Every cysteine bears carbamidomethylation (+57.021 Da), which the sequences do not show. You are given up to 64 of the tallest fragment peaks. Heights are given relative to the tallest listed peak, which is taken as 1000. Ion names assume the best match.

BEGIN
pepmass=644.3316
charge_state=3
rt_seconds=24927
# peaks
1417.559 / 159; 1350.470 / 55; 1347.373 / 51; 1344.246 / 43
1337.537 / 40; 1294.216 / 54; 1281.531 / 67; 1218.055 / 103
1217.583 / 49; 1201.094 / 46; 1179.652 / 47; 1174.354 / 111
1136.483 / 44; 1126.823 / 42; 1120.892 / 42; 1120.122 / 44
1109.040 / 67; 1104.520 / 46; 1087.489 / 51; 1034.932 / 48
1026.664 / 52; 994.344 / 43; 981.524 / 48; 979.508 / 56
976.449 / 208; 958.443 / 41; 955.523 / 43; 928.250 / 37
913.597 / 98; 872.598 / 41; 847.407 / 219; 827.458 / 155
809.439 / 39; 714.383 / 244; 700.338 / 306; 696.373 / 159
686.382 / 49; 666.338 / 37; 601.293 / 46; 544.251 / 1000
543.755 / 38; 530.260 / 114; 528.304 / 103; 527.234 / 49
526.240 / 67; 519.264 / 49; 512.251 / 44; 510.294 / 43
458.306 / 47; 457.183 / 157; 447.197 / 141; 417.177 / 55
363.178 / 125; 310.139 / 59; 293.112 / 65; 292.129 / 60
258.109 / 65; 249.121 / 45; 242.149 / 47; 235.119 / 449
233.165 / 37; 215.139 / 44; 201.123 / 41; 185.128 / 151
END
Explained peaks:
310.139  y2
447.197  y3
544.251  y4
700.338  y6
847.407  y7
976.449  y8
1104.520  y9
1217.583  y10
185.128  b2
528.304  b5
714.383  b6
827.458  b7
955.523  b8
292.129  y2-18
293.112  y2-17
526.240  y4-18
958.443  y8-18
1087.489  y9-17
543.755  y9-18(2+)
510.294  b5-18
696.373  b6-18
686.382  a6
215.139  internal-LT
235.119  internal-PH
242.149  internal-LQ
258.109  internal-QE
363.178  internal-PHQ
417.177  internal-TEW
530.260  internal-LTEW
What it could be:
1) LALTEWLQEFGVPHQY 0.99
Modified residues: none
Chemical formula: C92H131N21O25
Calculated mass: 1929.9625 Da
Mass error: +5.4 ppm
Matched intensity: 67%
From protein: Protein O-GlcNAcase (OGA, O60502)
Position in protein: 382-397
Order taken from the database: L1-A2, L3-E5, G11-V12, Q15-Y16

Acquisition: The material is from Homo sapiens. Conditions of this sample: material: cell lysate tryptic digest; method: 1D RP UHPLC-MS/MS, 480 min gradient. MS/MS fragmentation: HCD.